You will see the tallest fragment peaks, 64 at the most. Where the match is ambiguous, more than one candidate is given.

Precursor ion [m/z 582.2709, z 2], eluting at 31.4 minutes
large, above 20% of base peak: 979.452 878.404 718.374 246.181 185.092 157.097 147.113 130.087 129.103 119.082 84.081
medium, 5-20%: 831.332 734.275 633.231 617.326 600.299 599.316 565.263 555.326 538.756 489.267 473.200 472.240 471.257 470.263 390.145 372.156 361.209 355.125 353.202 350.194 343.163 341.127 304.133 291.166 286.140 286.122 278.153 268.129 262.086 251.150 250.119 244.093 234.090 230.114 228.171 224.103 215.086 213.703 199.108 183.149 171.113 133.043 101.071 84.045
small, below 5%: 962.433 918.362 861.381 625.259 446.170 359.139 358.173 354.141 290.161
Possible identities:
1) SPTC[Carbamidomethyl]TQQDVK | 99%
Cleavages seen: 9 of 9; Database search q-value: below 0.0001; Protein match: Probable manganese-dependent inorganic pyrophosphatase (ppaC, P65752); Location: 155-164; Organism: Staphylococcus aureus; Precursor neutral mass: 1162.527 Da; Stretches of unproven order: none
Peak labels: imm. Q-NH3 at 84.045; imm. K-NH3 at 84.081; imm. Q at 101.071; y1-H2O at 129.103; y1-NH3 at 130.087; imm. C(cam) at 133.043; y1 at 147.113; a2 at 157.097; int(PT-CO) at 171.113; b2 at 185.092; int(PT) at 199.108; y2-H2O at 228.171; int(TQ) at 230.114; int(TC[Carbamidomethyl]-CO) at 234.090; int(QD) at 244.093; y2 at 246.181; int(TC[Carbamidomethyl]) at 262.086; b3-H2O at 268.129; b3 at 286.140; int(PTC[Carbamidomethyl]-H2O) at 341.127; int(QDV) at 343.163; int(TQQ) at 358.173; int(PTC[Carbamidomethyl]) at 359.139; y3 at 361.209; int(C[Carbamidomethyl]TQ) at 390.145; b4 at 446.170; y4-H2O at 471.257; y4-NH3 at 472.240; int(TQQD) at 473.200; y4 at 489.267; y9²⁺ at 538.756; y5-H2O at 599.316; y5-NH3 at 600.299; y5 at 617.326; y6 at 718.374; y7-NH3 at 861.381; y7 at 878.404; b8 at 918.362; y8-NH3 at 962.433; y8 at 979.452

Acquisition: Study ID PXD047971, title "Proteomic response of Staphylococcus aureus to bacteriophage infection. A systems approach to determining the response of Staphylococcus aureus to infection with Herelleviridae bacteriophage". The analysed material came from Staphylococcus aureus. Recorded for this sample: strain: SA191REV (sequence type 239); material: cells; medium: LB. The protease used was trypsin. Measured on Q Exactive HF.